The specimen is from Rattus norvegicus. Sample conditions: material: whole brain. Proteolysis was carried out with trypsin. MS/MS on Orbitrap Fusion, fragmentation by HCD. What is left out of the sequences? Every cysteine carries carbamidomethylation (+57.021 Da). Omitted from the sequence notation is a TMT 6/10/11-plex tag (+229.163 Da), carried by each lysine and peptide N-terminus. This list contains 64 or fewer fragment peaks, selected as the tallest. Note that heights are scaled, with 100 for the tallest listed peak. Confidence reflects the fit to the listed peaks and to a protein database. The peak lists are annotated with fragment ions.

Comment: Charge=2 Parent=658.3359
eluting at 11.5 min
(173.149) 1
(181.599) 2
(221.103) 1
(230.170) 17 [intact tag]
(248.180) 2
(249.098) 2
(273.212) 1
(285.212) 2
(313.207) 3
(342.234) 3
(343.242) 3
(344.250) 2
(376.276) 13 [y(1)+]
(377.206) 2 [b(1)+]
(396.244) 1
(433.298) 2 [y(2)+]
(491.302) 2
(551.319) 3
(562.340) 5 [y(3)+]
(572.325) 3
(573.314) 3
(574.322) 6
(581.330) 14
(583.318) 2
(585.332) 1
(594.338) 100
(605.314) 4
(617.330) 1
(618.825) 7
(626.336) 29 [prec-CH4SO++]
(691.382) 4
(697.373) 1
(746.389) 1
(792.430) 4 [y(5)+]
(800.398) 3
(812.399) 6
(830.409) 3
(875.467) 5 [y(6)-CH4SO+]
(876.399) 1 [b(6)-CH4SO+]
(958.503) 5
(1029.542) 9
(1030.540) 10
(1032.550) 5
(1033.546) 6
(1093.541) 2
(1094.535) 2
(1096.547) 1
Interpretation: M(ox)M(ox)ETEGK (prob. 0.90)
Modified residues: oxidation on M1 and oxidation on M2
Molecular formula: C48[13C]8H96N10[15N]2O19S2
Intensity explained: 26%
Bonds covered: 5 of 6
Protein: Gem-associated protein 5 (Gemin5, D3ZGD0)
Location: 904-910
Precursor neutral mass: 1314.657 Da
Residues the ladder does not order: E3-T4